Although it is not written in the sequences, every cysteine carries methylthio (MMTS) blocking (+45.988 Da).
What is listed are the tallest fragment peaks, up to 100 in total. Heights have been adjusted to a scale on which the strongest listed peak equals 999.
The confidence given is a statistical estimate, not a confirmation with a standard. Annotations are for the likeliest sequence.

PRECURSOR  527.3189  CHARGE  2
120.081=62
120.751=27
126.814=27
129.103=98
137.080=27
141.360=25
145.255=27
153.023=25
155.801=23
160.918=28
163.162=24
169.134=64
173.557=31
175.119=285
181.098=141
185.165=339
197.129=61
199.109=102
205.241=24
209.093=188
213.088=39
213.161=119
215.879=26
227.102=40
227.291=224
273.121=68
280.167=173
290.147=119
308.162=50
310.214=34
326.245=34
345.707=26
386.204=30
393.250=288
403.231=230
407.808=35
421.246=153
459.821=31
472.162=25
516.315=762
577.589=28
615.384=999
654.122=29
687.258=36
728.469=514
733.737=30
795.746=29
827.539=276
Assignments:
175.119 → y1
290.147 → y2
403.231 → y3
516.315 → y4
615.384 → y5
728.469 → y6
827.539 → y7
227.102 → b2
273.121 → y2-NH3
386.204 → y3-NH3
209.093 → b2-H2O
308.162 → b3-H2O
421.246 → b4-H2O
199.109 → a2
169.134 → internal-PV-CO
185.165 → internal-VI-CO
197.129 → internal-PV
213.161 → internal-VI
310.214 → internal-PVI
326.245 → internal-IVL
Suggested sequence: EPVIVLIDR (99%)
Modified residues: none | Molecular formula: C48H84N12O14 | Calculated mass: 1052.6230 Da | Explained intensity: 74% | Bonds covered: 7 of 8 | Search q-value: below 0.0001 | Precursor neutral mass: 1052.623 Da

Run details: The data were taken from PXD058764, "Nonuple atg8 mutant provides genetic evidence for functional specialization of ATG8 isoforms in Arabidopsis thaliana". Origin (species): Arabidopsis thaliana. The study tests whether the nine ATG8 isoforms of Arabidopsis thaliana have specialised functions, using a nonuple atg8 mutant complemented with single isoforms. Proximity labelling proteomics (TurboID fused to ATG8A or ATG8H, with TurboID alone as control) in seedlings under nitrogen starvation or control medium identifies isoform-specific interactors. Sample details: strain: Col-0; material: seedlings, 7-day-old; extract: streptavidin pull-down of biotinylated proteins, on-bead trypsin digest. The proteins were cleaved with trypsin. MS/MS on Orbitrap Exploris 480, fragmentation by HCD.